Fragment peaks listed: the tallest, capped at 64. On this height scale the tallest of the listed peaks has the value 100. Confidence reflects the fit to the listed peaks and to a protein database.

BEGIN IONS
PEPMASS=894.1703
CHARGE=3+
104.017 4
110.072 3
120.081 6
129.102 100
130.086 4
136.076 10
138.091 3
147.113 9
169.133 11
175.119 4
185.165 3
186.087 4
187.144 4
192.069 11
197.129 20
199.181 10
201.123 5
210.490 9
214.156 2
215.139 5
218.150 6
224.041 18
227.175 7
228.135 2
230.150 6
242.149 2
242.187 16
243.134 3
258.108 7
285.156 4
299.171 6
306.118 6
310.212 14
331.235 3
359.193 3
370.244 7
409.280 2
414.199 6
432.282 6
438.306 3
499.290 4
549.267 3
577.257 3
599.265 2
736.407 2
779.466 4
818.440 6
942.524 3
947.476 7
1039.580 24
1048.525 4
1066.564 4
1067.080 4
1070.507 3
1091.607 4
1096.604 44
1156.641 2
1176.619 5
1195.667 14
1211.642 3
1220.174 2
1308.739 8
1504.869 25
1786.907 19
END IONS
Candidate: IKQEYGVETKPVIVGPYTFVTLAK
P(correct): 99%
Modifications: none
Elemental formula: C127H202N28O35
Monoisotopic mass: 2679.4887 Da
Precursor mass error: +0.1 ppm
Matched intensity: 75%
Cleavages seen: 17 of 23
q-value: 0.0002
Precursor neutral mass: 2679.489 Da
Stretches of unproven order: I1-K2, Y5-V7, P11-V12, T18-V20
Marked peaks: 120.081 (imm(F)); 129.102 (y1-18); 130.086 (y1-17); 136.076 (imm(Y)); 147.113 (y1); 169.133 (internal PV-28); 187.144 (internal TL-28); 197.129 (internal PV); 201.123 (y2-17); 215.139 (internal TL); 218.150 (y2); 230.150 (internal TK); 242.187 (b2); 258.108 (internal QE); 310.212 (internal PVI); 331.235 (y3); 359.193 (internal ETK); 370.244 (b3); 409.280 (internal PVIV); 432.282 (y4); 438.306 (internal KPVI); 499.290 (b4); 549.267 (internal KQEY); 779.466 (y7); 818.440 (b7); 942.524 (y8); 947.476 (b8); 1039.580 (y9); 1048.525 (b9); 1066.564 (b19-18^2); 1067.080 (b19-17^2); 1091.607 (y20^2); 1096.604 (y10); 1176.619 (b10); 1195.667 (y11); 1211.642 (y22-17^2); 1220.174 (y22^2); 1308.739 (y12); 1504.869 (y14)

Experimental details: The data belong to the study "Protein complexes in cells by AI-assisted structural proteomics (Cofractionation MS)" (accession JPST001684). Sample origin: Bacillus subtilis subsp. subtilis str. 168. Conditions of this sample: strain: 168. The protease here was trypsin. The instrument was Q Exactive.